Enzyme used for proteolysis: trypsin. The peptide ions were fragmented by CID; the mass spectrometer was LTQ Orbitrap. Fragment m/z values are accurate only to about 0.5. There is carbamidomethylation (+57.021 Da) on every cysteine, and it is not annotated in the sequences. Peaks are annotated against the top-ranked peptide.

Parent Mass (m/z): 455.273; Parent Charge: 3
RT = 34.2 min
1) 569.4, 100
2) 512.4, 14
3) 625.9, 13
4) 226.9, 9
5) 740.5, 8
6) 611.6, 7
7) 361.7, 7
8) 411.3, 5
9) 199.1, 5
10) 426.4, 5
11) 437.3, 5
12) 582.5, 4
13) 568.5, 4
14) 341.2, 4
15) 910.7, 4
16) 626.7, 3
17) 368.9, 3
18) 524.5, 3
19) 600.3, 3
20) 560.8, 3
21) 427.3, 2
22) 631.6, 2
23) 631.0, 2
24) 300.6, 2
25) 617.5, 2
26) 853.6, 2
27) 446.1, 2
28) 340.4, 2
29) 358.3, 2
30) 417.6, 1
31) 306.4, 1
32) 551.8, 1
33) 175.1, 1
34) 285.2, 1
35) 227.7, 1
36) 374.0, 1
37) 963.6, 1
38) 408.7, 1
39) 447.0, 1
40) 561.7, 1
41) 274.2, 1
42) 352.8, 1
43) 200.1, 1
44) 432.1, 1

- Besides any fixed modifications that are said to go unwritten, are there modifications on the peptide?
  No, nothing to report.

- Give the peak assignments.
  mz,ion
411.3,y3
524.5,y4
611.6,y5
740.5,y6
910.7,y8
512.4,y9^2+
569.4,y10^2+
625.9,y11^2+
341.2,b3
361.7,y6-H2O^2+
437.3,b4-NH3
199.1,a2
426.4,a4

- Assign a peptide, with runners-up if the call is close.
  1) LLNLGLESIHVR	high

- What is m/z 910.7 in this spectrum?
  The identity of the m/z 910.7 peak is y8: the last 8 residues (GLESIHVR), charge 1+.